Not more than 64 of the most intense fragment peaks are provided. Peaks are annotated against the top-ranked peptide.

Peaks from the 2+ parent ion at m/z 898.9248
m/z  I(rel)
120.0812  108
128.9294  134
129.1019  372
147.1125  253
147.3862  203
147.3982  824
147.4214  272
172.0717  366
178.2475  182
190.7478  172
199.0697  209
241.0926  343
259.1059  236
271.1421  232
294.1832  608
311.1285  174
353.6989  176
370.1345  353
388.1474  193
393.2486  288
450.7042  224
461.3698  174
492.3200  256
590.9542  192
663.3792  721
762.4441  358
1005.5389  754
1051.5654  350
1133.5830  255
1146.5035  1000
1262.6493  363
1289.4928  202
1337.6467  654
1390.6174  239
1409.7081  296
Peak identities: 120.0812 = imm(F), 129.1019 = y1-H2O, 147.1125 = y1, 172.0717 = b2, 241.0926 = b3-H2O, 259.1059 = b3, 271.1421 = int(VGN), 294.1832 = y2, 370.1345 = b4-H2O, 388.1474 = b4, 393.2486 = y3, 492.3200 = y4, 663.3792 = y6, 762.4441 = y7, 1005.5389 = y9, 1133.5830 = y10, 1262.6493 = y11, 1409.7081 = y12
Possible sequences: {"NGSEFEQNEVGNVVFK": "99%"}
PTMs: none | Chemical formula: C78H117N21O28 | Theoretical neutral mass: 1795.8377 Da | Mass error: -1.5 ppm | Bonds covered: 12 of 15 | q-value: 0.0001 | Species: Trichoplusia ni | Precursor neutral mass: 1795.835 Da

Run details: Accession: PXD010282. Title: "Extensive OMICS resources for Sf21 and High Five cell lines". Species in the dataset: Spodoptera frugiperda and Trichoplusia ni. Conditions of this sample: strain: High Five; material: cells; extract: tryptic peptides, high pH reversed-phase prefractionated; method: MaxQuant Andromeda peak list, HCD FTMS. The digesting enzyme was trypsin. Where isotope peaks gave a fragment's charge, it was converted to its singly charged m/z.